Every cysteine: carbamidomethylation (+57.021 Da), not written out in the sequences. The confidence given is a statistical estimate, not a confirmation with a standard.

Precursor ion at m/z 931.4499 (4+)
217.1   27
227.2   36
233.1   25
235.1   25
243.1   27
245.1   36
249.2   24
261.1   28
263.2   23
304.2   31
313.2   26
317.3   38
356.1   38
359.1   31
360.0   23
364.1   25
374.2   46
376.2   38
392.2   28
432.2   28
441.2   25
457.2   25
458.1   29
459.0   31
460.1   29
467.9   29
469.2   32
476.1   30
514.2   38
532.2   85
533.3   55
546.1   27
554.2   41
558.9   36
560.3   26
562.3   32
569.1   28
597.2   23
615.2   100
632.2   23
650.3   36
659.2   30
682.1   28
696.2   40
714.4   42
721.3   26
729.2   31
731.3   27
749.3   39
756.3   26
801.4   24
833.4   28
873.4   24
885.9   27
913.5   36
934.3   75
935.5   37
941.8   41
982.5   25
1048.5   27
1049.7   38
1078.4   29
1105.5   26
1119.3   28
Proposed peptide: SGQTIYVLFDEPYSQLIYDEELANPFQSYHR, fairly confident, 90%
PTMs: none; Molecular formula: C171H244N40O54; Error: +3.4 ppm; Neutral mass: 3721.770 Da; Stretches of unproven order: S1-T4, I5-Y6, L8-Y13, S14-L16, I17-L22, P25-Q27, S28-R31
Peak annotations: 245.1 a(3) | 374.2 b(4) | 457.2 y(3)-H2O | 458.1 y(3)-NH3 | 467.9 y(7)++ | 560.3 y(9)++ | 562.3 y(4) | 650.3 b(6) | 731.3 b(7)-H2O | 749.3 b(7) | 934.3 y(7) | 935.5 y(7) isotope | 941.8 y(15)++ | 1048.5 y(8) | 1105.5 y(18)++ | 1119.3 y(9)

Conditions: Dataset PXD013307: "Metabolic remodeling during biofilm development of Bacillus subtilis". Sample from Bacillus subtilis subsp. subtilis NCIB 3610 = ATCC 6051 = DSM 10. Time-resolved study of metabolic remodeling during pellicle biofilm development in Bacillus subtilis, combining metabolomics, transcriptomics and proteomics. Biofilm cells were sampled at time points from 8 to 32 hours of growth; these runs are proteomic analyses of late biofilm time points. Conditions of this sample: strain: NCIB 3610; material: pellicle biofilm cells; time: 28 h. Digested with trypsin. Peptides were fragmented with HCD. Fragment m/z values are accurate only to about 0.5.